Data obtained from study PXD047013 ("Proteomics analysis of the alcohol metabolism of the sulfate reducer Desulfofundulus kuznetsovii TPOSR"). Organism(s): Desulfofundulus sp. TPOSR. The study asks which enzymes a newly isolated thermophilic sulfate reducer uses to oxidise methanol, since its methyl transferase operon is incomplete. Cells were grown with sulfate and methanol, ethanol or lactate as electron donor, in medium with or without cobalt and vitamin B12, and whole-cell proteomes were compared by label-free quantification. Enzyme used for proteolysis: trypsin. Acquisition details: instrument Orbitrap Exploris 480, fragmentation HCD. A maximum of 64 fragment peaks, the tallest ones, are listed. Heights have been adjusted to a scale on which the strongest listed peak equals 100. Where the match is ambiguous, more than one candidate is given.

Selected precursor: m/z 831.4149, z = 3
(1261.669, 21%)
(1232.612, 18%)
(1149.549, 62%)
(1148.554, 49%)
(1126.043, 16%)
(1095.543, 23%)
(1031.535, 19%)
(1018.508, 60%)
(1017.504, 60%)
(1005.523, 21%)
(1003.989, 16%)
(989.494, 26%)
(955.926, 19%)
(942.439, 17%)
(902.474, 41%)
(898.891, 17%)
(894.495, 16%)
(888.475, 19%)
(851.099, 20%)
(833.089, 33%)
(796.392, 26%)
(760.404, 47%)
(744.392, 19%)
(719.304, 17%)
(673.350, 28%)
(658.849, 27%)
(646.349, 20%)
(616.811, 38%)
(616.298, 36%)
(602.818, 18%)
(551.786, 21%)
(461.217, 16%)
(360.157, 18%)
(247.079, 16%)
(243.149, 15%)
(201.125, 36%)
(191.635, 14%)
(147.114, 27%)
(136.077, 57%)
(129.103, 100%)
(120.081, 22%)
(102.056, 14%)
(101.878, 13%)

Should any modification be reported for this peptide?
Negative.

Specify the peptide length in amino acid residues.
Peptide length = 25 residues.

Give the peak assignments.
102.056 (imm E), 129.103 (y1-H2O), 147.114 (y1), 243.149 (b3), 360.157 (b7++), 461.217 (b5), 551.786 (b11++), 616.298 (b12++), 646.349 (y7), 719.304 (b7), 760.404 (y8), 902.474 (y10), 1017.504 (y11), 1018.508 (y11 isotope), 1031.535 (b10), 1148.554 (y12), 1149.549 (y12 isotope)

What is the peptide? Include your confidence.
GGKSMEEKLAAEIMDAANNTGGAVK
Confidence: 0.99

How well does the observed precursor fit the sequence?
Error in ppm: +7.3 (calculated m/z 831.4088).

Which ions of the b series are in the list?
b3, b5, b7, b10, b11 and b12.

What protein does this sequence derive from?
Small ribosomal subunit protein uS7 (rpsG, A0A1M6LYQ8, Desulfofundulus thermosubterraneus), residues 112 to 136.